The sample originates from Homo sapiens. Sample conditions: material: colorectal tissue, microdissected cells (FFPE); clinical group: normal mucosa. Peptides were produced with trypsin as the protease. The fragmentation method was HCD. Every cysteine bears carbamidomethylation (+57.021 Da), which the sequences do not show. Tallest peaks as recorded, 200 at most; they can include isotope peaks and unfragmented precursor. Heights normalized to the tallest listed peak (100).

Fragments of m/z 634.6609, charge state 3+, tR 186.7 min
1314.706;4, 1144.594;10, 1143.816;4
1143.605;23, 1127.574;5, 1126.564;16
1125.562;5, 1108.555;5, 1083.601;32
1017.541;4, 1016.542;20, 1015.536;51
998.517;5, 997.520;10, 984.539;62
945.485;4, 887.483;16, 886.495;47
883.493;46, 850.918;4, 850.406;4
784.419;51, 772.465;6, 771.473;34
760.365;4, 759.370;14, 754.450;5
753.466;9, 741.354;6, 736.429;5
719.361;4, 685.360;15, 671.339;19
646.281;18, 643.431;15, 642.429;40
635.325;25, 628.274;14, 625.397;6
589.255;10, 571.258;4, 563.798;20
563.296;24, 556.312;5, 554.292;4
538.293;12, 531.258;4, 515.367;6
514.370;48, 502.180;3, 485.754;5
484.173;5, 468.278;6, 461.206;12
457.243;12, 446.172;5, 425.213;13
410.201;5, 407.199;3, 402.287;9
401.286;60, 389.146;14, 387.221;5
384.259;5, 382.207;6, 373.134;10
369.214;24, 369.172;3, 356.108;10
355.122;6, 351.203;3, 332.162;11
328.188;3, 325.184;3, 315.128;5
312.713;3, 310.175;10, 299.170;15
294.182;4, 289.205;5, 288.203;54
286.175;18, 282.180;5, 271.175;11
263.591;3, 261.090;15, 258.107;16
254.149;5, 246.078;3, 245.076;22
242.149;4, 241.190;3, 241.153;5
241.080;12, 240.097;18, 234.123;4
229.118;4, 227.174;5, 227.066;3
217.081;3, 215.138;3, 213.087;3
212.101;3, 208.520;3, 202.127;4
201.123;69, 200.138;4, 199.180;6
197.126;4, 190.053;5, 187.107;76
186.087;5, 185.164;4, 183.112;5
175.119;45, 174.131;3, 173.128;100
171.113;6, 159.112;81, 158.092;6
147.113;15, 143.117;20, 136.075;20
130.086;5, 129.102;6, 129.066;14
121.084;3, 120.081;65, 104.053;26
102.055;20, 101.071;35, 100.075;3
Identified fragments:
- y1, 175.119
- y2, 288.203
- y3, 401.286
- y4, 514.370
- y5, 642.429
- y6, 771.473
- y7, 886.495
- y8, 1015.536
- y9, 1143.605
- b2, 201.123
- b3, 332.162
- b4, 461.206
- b6, 646.281
- b7, 759.370
- y1-NH3, 158.092
- y2-NH3, 271.175
- y3-NH3, 384.259
- y5-NH3, 625.397
- y6-H2O, 753.466
- y6-NH3, 754.450
- y8-H2O, 997.520
- y9-NH3, 1126.564
- y9-H2O++, 563.296
- b2-H2O, 183.112
- b5-H2O, 571.258
- b6-H2O, 628.274
- b7-H2O, 741.354
- a2, 173.128
- internal GI-CO, 143.117
- internal GI, 171.113
- internal QG, 186.087
- internal LL-CO, 199.180
- internal ED-CO, 217.081
- internal ED-H2O, 227.066
- internal LL, 227.174
- internal EQ-H2O, 240.097
- internal IQ, 242.149
- internal ED, 245.076
- internal EQ, 258.107
- internal ME, 261.090
- internal QGI, 299.170
- internal EQG, 315.128
- internal QED-H2O, 355.122
- internal QED, 373.134
- internal MEQ, 389.146
- internal MEQG, 446.172
- internal QEDE, 502.180
- imm(Q), 101.071
- imm(E), 102.055
- imm(M), 104.053
- a2 isotope, 174.131
- b2 isotope, 202.127
- internal ED isotope, 246.078
- y2 isotope, 289.205
- y3 isotope, 402.287
- y9-H2O++ isotope, 563.798
- y5 isotope, 643.431
- y8-H2O isotope, 998.517
- y8 isotope, 1016.542
- y8 2nd isotope, 1017.541
- y9-NH3 isotope, 1127.574
Call: SLMEQGIQEDEQLLLR [firm, 99%]
Mods: none; Matched intensity: 56%; Precursor neutral mass: 1900.961 Da; Order not fixed by the main ion series: S1-L2, Q5-G6